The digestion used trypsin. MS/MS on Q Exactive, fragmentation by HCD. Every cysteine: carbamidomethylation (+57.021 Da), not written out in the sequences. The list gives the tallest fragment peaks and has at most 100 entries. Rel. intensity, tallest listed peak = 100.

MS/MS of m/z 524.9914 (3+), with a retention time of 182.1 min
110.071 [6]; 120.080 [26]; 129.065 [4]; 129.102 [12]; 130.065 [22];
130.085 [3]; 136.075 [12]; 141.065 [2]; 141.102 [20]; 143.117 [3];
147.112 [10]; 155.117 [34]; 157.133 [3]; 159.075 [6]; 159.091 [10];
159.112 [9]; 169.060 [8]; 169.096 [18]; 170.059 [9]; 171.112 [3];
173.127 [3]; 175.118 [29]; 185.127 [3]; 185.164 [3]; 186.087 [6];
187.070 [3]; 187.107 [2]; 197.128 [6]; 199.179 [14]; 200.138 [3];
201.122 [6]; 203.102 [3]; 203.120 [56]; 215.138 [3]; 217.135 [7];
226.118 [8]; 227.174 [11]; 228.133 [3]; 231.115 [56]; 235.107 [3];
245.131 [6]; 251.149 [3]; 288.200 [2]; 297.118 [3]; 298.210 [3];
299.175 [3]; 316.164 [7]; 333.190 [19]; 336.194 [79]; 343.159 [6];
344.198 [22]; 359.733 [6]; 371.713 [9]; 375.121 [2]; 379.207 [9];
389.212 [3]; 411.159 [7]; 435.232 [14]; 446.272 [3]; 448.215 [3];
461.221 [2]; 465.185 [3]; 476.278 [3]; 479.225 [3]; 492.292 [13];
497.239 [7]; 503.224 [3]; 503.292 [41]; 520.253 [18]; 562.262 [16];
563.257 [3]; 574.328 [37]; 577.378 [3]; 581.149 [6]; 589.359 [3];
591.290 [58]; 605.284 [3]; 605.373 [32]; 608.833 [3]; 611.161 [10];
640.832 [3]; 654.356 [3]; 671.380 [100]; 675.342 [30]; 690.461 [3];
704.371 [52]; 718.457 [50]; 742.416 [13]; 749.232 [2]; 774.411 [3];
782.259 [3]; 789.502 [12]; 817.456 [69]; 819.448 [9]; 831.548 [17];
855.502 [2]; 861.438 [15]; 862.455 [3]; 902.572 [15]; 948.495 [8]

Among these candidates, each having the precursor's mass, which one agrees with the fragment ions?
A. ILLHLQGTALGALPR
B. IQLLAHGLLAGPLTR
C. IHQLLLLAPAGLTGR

Option C, IHQLLLLAPAGLTGR. Counting the matched b and y ions gives 6 for A, 1 for B and 18 for C.

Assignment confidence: confident
Annotation: 175.12 -> y1+, 333.19 -> y3+, 446.27 -> y4+, 503.29 -> y5+, 574.33 -> y6+, 671.38 -> y7+, 336.19 -> y7++, 742.42 -> y8+, 371.71 -> y8++, 855.50 -> y9+, 251.15 -> b2+, 379.21 -> b3+, 492.29 -> b4+, 605.37 -> b5+, 718.46 -> b6+, 359.73 -> b6++, 831.55 -> b7+, 902.57 -> b8+, 316.16 -> y3-NH3+, 654.36 -> y7-NH3+, 476.28 -> y10-NH3++, 577.38 -> a5+, 690.46 -> a6+, 226.12 -> int. PAG, 298.21 -> int. LLA, 110.07 -> Imm-H